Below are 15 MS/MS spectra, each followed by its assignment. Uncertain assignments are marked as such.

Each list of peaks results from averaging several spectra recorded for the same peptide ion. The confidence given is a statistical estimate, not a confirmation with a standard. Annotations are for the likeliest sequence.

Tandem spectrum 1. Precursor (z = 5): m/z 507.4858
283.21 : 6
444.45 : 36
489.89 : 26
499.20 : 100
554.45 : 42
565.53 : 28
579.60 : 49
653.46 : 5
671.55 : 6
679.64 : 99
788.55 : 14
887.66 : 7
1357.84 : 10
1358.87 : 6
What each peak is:
- b5, 554.45
- b7 +PH, 788.55
- b8 +V, 887.66
- b8²⁺, 444.45
- b10²⁺ +IE, 565.53
- b12 +LD, 1357.84
- b12²⁺, 679.64
- b13³⁺ +H, 499.20
- b16³⁺ +LGA, 579.60
- y6-NH3, 653.46
- b12 isotope, 1358.87
Interpretation: RIGVQPHVIELDHLGAQGPQIQK
Estimated probability: 0.90
Chemical formula: C112H185N35O32
Cleavages seen: 7 of 22

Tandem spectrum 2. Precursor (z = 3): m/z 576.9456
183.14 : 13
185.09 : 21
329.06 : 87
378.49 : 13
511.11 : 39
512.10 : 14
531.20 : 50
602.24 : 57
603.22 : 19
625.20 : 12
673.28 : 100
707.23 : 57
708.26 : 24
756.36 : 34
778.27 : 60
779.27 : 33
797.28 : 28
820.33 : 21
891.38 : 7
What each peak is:
- y4, 531.20
- y5 +A, 602.24
- y6 +A, 673.28
- y7 +M(ox), 820.33
- b4, 511.11
- b6-H2O, 707.23
- b8-H2O, 891.38
- b14²⁺ or b7-H2O, 778.27
- b4 isotope, 512.10
- y5 isotope, 603.22
- b6-H2O isotope, 708.26
Interpretation: (ac)-SEHDLTALM(ox)AAQLDR
Estimated probability: 0.90
Chemical formula: C71H117N21O27S
Cleavages seen: 5 of 14

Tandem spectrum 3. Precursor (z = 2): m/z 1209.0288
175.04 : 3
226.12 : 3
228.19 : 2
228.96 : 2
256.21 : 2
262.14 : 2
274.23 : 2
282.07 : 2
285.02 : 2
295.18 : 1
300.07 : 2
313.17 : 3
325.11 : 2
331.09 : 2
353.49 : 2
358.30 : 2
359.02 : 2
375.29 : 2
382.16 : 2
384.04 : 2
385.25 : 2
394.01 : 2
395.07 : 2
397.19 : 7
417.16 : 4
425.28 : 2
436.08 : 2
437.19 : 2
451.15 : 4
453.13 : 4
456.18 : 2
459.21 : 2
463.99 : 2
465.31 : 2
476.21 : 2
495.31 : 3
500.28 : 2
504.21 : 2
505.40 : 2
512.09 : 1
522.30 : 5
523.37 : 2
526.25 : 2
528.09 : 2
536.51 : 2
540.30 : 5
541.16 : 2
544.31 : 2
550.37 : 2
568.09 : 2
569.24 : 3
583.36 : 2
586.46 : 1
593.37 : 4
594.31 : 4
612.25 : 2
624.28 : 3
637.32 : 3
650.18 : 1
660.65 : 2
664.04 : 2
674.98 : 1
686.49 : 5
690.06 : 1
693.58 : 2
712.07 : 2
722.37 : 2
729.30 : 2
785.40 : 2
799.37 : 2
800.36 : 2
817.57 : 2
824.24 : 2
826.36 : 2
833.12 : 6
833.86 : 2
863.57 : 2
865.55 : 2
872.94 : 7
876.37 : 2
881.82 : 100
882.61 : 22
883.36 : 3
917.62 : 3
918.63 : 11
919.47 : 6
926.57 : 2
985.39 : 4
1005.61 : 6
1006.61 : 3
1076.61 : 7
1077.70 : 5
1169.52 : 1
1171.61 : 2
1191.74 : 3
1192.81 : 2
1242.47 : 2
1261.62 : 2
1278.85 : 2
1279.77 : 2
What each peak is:
- y1 +R, 175.04
- y2 +S, 262.14
- y3 +L, 375.29
- y4 +F, 522.30
- y5 +A, 593.37
- y8 +PVE, 918.63
- y9 +S, 1005.61
- y10 +A, 1076.61
- y11 +D, 1191.74
- y16²⁺, 833.12
- y17²⁺ +P, 881.82
- y3-NH3, 358.30
- y4-NH3, 505.40
- b3-NH3, 325.11
- b4-H3PO4, 331.09
- a5, 500.28
- y4 isotope, 523.37
- y9 isotope, 1006.61
- y10 isotope, 1077.70
- y11 isotope, 1192.81
Interpretation: S(ph)SSSVGAPPSDSSDASPVEAFLSR
Estimated probability: 0.35
Alternatives: SSSS(ph)VGAPPSDSSDASPVEAFLSR, 0.20; SSS(ph)SVGAPPSDSSDASPVEAFLSR, 0.15; SSSSVGAPPS(ph)DSSDASPVEAFLSR, 0.10

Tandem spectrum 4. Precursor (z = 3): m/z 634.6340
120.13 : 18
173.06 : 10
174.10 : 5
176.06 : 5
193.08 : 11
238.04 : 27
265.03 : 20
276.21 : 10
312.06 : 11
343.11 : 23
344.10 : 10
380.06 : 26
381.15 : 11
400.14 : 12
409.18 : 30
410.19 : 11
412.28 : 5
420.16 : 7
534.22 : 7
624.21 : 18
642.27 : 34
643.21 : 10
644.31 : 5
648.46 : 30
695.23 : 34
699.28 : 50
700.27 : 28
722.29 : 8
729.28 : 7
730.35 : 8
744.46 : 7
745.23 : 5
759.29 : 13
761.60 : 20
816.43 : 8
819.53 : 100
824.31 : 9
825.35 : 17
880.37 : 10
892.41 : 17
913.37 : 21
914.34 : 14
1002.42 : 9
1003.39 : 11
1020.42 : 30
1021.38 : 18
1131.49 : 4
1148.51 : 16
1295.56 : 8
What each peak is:
- y5, 534.22
- y9, 1020.42
- y10 +K, 1148.51
- y11 +F, 1295.56
- y14²⁺ +DLN, 819.53
- b2 +TY, 265.03
- b3 +D, 380.06
- y7-H2O, 744.46
- y9-H2O, 1002.42
- y9-NH3, 1003.39
- y10-NH3, 1131.49
- y11²⁺ or y6, 648.46
- immonium F, 120.13
- y9 isotope, 1021.38
Interpretation: TYDLNFKEENNDGSKK
Estimated probability: 0.90
Chemical formula: C81H124N22O31
Cleavages seen: 6 of 15

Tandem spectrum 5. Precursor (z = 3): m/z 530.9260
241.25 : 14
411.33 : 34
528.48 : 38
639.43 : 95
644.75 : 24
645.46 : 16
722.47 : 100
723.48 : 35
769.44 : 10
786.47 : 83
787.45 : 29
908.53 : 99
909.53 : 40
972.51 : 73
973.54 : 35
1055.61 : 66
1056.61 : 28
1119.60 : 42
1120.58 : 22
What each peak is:
- y3 +VHR, 411.33
- y5 +NN, 639.43
- y6 +M(ox), 786.47
- y7 +W, 972.51
- y8 +F, 1119.60
- y6-NH3, 769.44
- y9-NH3²⁺ or y9-H2O²⁺, 644.75
- y7 isotope, 973.54
- y8 isotope, 1120.58
Interpretation: TALWFWM(ox)NNVHR
Estimated probability: 0.90
Chemical formula: C74H103N21O17S
Cleavages seen: 5 of 11

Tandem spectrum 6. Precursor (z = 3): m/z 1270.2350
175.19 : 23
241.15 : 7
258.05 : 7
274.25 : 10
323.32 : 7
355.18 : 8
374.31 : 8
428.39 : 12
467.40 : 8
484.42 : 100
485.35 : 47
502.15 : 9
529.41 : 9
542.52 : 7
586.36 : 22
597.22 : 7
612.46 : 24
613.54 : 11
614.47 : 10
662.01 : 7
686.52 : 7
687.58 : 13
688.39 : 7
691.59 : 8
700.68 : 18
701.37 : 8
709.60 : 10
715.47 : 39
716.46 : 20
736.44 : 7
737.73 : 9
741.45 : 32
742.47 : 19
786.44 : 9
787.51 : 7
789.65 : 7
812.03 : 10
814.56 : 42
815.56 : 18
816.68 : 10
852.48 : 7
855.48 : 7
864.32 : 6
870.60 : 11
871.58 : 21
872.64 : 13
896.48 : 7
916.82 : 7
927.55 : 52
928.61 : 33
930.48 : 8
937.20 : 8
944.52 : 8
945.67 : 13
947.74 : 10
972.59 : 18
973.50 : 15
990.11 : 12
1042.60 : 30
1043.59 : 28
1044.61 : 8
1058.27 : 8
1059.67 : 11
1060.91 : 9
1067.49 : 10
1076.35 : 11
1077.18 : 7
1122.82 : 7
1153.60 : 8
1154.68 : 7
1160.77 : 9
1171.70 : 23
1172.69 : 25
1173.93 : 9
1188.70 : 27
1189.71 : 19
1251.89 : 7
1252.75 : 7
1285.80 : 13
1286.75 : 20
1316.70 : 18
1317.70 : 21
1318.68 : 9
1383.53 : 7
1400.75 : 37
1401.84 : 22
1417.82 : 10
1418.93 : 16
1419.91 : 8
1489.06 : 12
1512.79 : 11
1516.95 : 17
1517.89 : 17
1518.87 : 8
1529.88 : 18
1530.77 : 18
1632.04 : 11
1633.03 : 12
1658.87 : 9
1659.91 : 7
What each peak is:
- y1 +R, 175.19
- y2 +V, 274.25
- y4 +PL, 484.42
- y5 +Q, 612.46
- y6 +E, 741.45
- y7 +E, 870.60
- y8 +G, 927.55
- y9 +D, 1042.60
- y10 +E, 1171.70
- y11 +N(deam), 1286.75
- y12²⁺ +D, 701.37
- y13 +E, 1530.77
- y14 +Q, 1658.87
- b4, 428.39
- b5 +T, 529.41
- b7 +GE, 715.47
- b8 +V, 814.56
- b9 +G, 871.58
- b10 +T, 972.59
- b11 +S, 1059.67
- b12 +E, 1188.70
- b13 +Q, 1316.70
- b14 +T, 1417.82
- b14²⁺, 709.60
- b15 +V, 1516.95
- b18²⁺ +DEE, 945.67
- b20²⁺ +NF, 1076.35
- y4-NH3, 467.40
- y7-H2O, 852.48
- y10-H2O, 1153.60
- y13-H2O, 1512.79
- b14-NH3, 1400.75
- a10, 944.52
- b6 or y10²⁺, 586.36
- y5 isotope, 613.54
- b7 isotope, 716.46
- y6 isotope, 742.47
- b8 isotope, 815.56
- b9 isotope, 872.64
- y8 isotope, 928.61
- b12 isotope, 1189.71
- b15 isotope, 1517.89
- y14 isotope, 1659.91
Interpretation: RGLTTGEVGTSEQTVDEENFQEDN(deam)EDGEEQPLVR
Estimated probability: 0.65
Alternatives: RGLTTGEVGTSEQTVDEENFQ(deam)EDNEDGEEQPLVR, 0.15; RGLTTGEVGTSEQTVDEEN(deam)FQEDNEDGEEQPLVR, 0.10; RGLTTGEVGTSEQ(deam)TVDEENFQEDNEDGEEQPLVR, 0.05

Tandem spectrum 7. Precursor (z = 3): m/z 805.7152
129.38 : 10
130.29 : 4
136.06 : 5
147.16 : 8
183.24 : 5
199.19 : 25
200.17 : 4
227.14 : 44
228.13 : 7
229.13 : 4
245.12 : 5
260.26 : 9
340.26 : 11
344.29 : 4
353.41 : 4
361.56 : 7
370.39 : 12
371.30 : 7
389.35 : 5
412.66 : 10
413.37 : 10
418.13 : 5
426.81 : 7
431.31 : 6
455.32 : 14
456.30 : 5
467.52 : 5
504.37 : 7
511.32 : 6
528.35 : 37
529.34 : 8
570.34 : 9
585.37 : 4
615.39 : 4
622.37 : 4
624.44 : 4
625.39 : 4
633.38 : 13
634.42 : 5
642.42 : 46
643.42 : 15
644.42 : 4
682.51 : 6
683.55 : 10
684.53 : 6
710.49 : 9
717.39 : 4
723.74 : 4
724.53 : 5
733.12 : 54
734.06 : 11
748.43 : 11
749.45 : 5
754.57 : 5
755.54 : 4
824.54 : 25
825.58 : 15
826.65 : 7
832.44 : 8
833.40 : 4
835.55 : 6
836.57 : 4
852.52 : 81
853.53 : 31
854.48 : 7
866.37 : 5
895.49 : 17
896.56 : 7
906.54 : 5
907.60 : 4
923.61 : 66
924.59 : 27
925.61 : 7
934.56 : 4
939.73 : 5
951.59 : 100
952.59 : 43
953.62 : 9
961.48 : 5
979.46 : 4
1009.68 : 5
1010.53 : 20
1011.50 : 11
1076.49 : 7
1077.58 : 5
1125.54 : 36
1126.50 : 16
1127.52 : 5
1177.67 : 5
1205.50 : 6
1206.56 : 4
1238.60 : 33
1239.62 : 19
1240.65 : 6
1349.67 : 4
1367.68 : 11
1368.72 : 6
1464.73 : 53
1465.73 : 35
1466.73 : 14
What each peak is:
- y1 +K, 147.16
- y2 +L, 260.26
- y3 +E, 389.35
- y4 +D, 504.37
- y5 +E, 633.38
- y6 +D, 748.43
- y7 +F, 895.49
- y8 +D, 1010.53
- y9 +D, 1125.54
- y10 +I, 1238.60
- y11 +E, 1367.68
- y12 +P, 1464.73
- y12²⁺, 733.12
- b3 +RQQ, 413.37
- b4 +N(deam), 528.35
- b5 +G, 585.37
- b6 +G, 642.42
- b7²⁺ +P, 370.39
- b8 +L, 852.52
- b8²⁺, 426.81
- b9 +V, 951.59
- b11 +PE, 1177.67
- y5-H2O, 615.39
- y11-H2O, 1349.67
- b4-NH3, 511.32
- b6-H2O, 624.44
- b8-NH3, 835.55
- b9-NH3, 934.56
- a8, 824.54
- a9, 923.61
- b4 isotope, 529.34
- y5 isotope, 634.42
- b6 isotope, 643.42
- y6 isotope, 749.45
- b8-NH3 isotope, 836.57
- b8 isotope, 853.53
- y7 isotope, 896.56
- b9 isotope, 952.59
- y8 isotope, 1011.50
- y9 isotope, 1126.50
- y10 isotope, 1239.62
- y11 isotope, 1368.72
- y12 isotope, 1465.73
Interpretation: RQQN(deam)GGPLVPEIDDFDEDELK
Estimated probability: 0.95
Chemical formula: C103H159N27O40
Cleavages seen: 18 of 20

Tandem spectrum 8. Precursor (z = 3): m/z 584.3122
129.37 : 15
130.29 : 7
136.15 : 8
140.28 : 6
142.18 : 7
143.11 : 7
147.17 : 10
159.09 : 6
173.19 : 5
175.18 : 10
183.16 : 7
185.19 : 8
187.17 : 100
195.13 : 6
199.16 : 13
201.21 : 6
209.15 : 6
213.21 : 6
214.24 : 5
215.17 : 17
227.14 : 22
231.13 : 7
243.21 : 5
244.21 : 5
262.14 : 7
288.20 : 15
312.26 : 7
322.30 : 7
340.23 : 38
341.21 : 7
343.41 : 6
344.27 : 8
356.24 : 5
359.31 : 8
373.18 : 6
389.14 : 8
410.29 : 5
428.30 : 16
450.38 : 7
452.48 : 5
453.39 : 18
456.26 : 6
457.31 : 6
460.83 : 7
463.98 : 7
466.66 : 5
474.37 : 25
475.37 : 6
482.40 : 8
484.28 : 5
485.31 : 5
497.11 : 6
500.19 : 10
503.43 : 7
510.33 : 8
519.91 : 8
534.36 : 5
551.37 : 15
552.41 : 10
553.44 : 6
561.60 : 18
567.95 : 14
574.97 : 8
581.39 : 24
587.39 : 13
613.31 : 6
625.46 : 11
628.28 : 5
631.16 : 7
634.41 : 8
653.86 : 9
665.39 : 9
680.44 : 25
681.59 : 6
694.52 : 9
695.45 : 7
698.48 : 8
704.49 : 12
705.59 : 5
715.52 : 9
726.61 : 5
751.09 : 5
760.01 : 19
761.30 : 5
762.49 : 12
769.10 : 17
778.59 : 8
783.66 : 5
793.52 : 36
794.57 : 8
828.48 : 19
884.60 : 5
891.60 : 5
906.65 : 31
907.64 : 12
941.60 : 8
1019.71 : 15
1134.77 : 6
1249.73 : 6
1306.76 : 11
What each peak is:
- y1 +K, 147.17
- y3 +FR, 450.38
- y4 +T, 551.37
- y5 +E, 680.44
- y6 +L, 793.52
- y7 +L, 906.65
- y8 +I, 1019.71
- y8²⁺, 510.33
- y9 +D, 1134.77
- y9²⁺, 567.95
- y10 +N(deam), 1249.73
- y10²⁺, 625.46
- y11 +G, 1306.76
- y11²⁺, 653.86
- y12²⁺ +T, 704.49
- y13²⁺ +E, 769.10
- b2 +TI, 215.17
- b3 +E, 344.27
- y4-NH3, 534.36
- y13-H2O²⁺, 760.01
- b5-H2O, 484.28
- a2, 187.17
- y8³⁺ or y5²⁺, 340.23
- y5 isotope, 681.59
- y6 isotope, 794.57
- y7 isotope, 907.64
Interpretation: TIETGN(deam)DILLETFRK
Estimated probability: 0.99
Chemical formula: C77H127N19O27
Cleavages seen: 12 of 14

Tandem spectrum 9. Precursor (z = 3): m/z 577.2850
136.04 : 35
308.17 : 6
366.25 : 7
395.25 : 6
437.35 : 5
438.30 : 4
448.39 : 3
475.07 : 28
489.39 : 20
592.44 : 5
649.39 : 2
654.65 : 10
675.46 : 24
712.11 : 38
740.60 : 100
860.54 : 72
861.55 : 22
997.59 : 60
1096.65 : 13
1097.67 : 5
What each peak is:
- y5, 489.39
- y6 +W, 675.46
- y8 +GQ, 860.54
- y9 +H, 997.59
- y10 +V, 1096.65
- y10³⁺, 366.25
- y14²⁺, 712.11
- y14³⁺, 475.07
- y15²⁺ +G, 740.60
- b3 +SYG, 308.17
- y13-H2O²⁺, 654.65
- a5, 448.39
- immonium Y, 136.04
- y8 isotope, 861.55
- y10 isotope, 1097.67
Interpretation: SYGPAGTVHGQWSAVGR
Estimated probability: 0.90
Chemical formula: C76H112N24O23
Cleavages seen: 7 of 16

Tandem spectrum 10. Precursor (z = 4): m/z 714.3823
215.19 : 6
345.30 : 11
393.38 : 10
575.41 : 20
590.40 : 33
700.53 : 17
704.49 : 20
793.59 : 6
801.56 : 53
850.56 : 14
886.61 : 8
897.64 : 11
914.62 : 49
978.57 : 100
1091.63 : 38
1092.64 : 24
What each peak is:
- y8, 978.57
- y9 +I, 1091.63
- b6, 575.41
- b8 +LL, 801.56
- b9 +L, 914.62
- b9-NH3, 897.64
- y9 isotope, 1092.64
Interpretation: TPAPHALLLPYPAQGHVIPFMELADR
Estimated probability: 0.60

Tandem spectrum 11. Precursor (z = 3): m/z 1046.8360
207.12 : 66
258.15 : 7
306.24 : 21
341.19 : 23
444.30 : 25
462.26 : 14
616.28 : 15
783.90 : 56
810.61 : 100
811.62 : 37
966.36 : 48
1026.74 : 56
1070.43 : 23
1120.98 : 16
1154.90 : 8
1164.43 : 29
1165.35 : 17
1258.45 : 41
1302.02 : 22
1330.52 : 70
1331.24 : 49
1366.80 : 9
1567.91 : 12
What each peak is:
- y4, 444.30
- y8, 810.61
- y15²⁺, 783.90
- y19²⁺, 1026.74
- y20²⁺ +S, 1070.43
- y21²⁺ +T, 1120.98
- y22²⁺ +S, 1164.43
- y24²⁺ +ST, 1258.45
- y25²⁺ +S, 1302.02
- y26²⁺ +G, 1330.52
- y22-H2O²⁺, 1154.90
- b5-H2O, 462.26
- y8 isotope, 811.62
Interpretation: SSSFAGSSTSTSNNEKPTSENNNPVLGVGLR
Estimated probability: 0.90
Chemical formula: C128H208N40O52
Cleavages seen: 10 of 30

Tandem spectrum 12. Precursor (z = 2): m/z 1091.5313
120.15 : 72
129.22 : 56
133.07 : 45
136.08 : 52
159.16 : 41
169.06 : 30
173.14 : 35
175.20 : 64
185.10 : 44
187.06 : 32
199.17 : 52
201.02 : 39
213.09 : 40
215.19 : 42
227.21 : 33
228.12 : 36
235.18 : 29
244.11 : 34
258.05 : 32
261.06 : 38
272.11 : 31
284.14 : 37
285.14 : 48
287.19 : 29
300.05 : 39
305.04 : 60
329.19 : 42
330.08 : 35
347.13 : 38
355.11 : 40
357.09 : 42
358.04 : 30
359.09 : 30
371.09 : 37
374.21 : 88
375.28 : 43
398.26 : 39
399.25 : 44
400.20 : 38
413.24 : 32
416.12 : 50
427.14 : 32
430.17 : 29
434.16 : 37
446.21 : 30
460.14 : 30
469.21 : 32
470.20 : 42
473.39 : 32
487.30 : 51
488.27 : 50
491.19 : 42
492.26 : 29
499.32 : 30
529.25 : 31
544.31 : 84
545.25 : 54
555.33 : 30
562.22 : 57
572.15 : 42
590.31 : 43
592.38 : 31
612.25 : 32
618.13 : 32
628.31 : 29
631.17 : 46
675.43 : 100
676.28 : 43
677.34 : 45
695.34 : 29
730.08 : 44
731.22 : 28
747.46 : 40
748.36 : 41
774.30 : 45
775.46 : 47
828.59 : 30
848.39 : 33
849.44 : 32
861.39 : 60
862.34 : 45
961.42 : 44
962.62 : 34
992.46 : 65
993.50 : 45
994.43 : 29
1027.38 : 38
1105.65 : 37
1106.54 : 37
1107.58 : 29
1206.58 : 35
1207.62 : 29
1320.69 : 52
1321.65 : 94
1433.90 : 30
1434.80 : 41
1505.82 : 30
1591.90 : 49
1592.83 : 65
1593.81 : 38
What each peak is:
- y3 +NLK, 374.21
- y4 +I, 487.30
- y5 +G, 544.31
- y6 +M, 675.43
- y7 +V, 774.30
- y9 +MS, 992.46
- y10 +I, 1105.65
- y11 +T, 1206.58
- y12 +N(deam), 1321.65
- y13 +I, 1434.80
- y14 +A, 1505.82
- y15 +S, 1592.83
- b3 +SGC(cam), 305.04
- b4 +E, 434.16
- b5 +G, 491.19
- b6 +V, 590.31
- b7 +S, 677.34
- b8 +A, 748.36
- b3-H2O, 287.19
- b4-H2O, 416.12
- b6-H2O, 572.15
- b9 or y8, 861.39
- y6 isotope, 676.28
- y9 isotope, 993.50
- y11 isotope, 1207.62
- y15 isotope, 1593.81
Interpretation: SGC(cam)EGVSAIN(deam)TIMSVMGINLK
Estimated probability: 0.75
Alternatives: SGC(cam)EGVSAINTIMSVMGIN(deam)LK, 0.20

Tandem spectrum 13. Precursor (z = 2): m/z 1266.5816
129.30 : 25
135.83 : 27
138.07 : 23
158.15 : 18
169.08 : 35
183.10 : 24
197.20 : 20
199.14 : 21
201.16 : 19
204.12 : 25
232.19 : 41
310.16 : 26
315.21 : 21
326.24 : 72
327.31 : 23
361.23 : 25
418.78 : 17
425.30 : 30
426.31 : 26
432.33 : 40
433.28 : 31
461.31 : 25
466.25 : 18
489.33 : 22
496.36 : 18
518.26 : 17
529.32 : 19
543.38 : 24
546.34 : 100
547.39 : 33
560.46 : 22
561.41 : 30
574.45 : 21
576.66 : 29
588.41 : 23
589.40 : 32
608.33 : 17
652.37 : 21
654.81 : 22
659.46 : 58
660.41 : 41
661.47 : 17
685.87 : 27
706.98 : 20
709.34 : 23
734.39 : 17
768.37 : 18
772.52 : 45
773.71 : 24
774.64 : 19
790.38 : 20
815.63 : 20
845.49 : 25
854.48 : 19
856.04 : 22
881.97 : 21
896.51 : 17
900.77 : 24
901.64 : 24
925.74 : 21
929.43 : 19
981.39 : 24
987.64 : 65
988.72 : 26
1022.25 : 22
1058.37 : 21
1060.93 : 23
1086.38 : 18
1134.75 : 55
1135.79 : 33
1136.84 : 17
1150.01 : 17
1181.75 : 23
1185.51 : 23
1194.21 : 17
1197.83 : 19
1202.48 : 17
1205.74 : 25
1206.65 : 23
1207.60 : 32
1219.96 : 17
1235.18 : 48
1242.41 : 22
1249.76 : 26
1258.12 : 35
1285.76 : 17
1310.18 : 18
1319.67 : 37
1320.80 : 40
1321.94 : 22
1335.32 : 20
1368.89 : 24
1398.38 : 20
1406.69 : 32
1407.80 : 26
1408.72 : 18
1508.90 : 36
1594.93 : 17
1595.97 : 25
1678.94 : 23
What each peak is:
- y2 +GR, 232.19
- y3 +E, 361.23
- y4 +A, 432.33
- y5 +N, 546.34
- y6 +I, 659.46
- y7 +L, 772.52
- y9 +SQ, 987.64
- y10 +F, 1134.75
- y11 +A, 1205.74
- y12 +N(deam), 1320.80
- y13 +S, 1407.80
- y14 +T, 1508.90
- y15 +S, 1595.97
- b2 +VP, 197.20
- b4 +ID, 425.30
- b5 +Y, 588.41
- b7 +SD, 790.38
- y5-NH3, 529.32
- a5, 560.46
- y5 isotope, 547.39
- y7 isotope, 773.71
- y9 isotope, 988.72
- y10 isotope, 1135.79
- y11 isotope, 1206.65
- y12 isotope, 1321.94
- y13 isotope, 1408.72
Interpretation: VPIDYSDM(ox)STSN(deam)AFSQLINAEGR
Estimated probability: 0.95
Chemical formula: C107H166N28O41S
Cleavages seen: 17 of 22

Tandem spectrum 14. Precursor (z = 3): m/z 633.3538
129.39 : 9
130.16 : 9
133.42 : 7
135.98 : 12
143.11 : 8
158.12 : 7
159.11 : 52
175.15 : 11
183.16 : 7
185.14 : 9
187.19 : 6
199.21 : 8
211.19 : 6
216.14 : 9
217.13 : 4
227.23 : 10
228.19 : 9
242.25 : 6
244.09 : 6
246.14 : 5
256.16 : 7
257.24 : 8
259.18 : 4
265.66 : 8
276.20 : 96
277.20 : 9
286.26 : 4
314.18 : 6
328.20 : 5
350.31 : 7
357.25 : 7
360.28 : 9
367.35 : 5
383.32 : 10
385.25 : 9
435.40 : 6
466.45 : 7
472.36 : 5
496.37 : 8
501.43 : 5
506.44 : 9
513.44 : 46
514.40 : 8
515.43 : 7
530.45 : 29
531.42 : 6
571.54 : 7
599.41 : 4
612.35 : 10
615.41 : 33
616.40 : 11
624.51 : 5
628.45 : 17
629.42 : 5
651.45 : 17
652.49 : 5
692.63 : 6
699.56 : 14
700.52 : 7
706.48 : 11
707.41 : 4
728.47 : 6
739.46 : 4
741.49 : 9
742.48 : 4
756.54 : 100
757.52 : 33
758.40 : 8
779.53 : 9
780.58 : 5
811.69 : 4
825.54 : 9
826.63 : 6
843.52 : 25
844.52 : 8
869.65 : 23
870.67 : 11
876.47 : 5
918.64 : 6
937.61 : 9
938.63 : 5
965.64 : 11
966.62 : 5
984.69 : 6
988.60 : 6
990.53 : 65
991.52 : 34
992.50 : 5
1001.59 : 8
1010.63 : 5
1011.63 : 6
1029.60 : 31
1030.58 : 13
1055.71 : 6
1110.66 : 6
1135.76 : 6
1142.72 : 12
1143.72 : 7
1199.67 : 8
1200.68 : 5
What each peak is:
- y4, 513.44
- y5 +W, 699.56
- y5²⁺, 350.31
- y6 +G, 756.54
- y7 +I, 869.65
- y7²⁺, 435.40
- y8 +W, 1055.71
- b2²⁺ +RI, 135.98
- b3 +L, 383.32
- b4 +M(ox), 530.45
- b7 +PES, 843.52
- b8 +W, 1029.60
- b10 +IG, 1199.67
- y1-NH3, 130.16
- y2-NH3, 286.26
- y4-NH3, 496.37
- b7-H2O, 825.54
- b8-H2O, 1011.63
- a2, 242.25
- y9 or b9, 1142.72
- immonium W, 159.11
- y4 isotope, 514.40
- b4 isotope, 531.42
- y5 isotope, 700.52
- y6 isotope, 757.52
- b7-H2O isotope, 826.63
- b7 isotope, 844.52
- y7 isotope, 870.67
- b8 isotope, 1030.58
- b10 isotope, 1200.68
Interpretation: RILM(ox)PESWIGWPLRK
Estimated probability: 0.99
Chemical formula: C89H140N24O20S
Cleavages seen: 8 of 14

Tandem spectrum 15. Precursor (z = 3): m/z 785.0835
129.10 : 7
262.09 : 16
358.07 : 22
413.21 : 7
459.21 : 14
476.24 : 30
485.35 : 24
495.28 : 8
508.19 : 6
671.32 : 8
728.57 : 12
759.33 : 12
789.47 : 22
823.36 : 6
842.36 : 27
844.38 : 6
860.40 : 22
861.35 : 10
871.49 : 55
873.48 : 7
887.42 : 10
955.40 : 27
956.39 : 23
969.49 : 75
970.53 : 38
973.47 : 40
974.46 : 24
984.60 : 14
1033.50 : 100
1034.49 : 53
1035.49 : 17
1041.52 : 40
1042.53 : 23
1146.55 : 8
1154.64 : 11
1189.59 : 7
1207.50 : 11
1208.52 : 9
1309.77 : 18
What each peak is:
- y2 +DK, 262.09
- y4 +LT, 476.24
- y7 +LTV, 789.47
- y9 +PM(ox), 1033.50
- y10 +L, 1146.55
- b7, 759.33
- b8 +T, 860.40
- b9 +I, 973.47
- b11 +YA, 1207.50
- y1-H2O, 129.10
- y4-NH3, 459.21
- b8-H2O, 842.36
- b9-H2O, 955.40
- b11-H2O, 1189.59
- b8 isotope, 861.35
- b9 isotope, 974.46
- y9 isotope, 1034.49
- b11 isotope, 1208.52
Interpretation: SPLAFNETIYALPM(ox)LTVLTDK
Estimated probability: 0.90
Chemical formula: C108H173N23O33S
Cleavages seen: 8 of 20

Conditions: Material from Zea mays was analysed. Frag. method: HCD. MS2 resolution: low (0.5 m/z tolerance).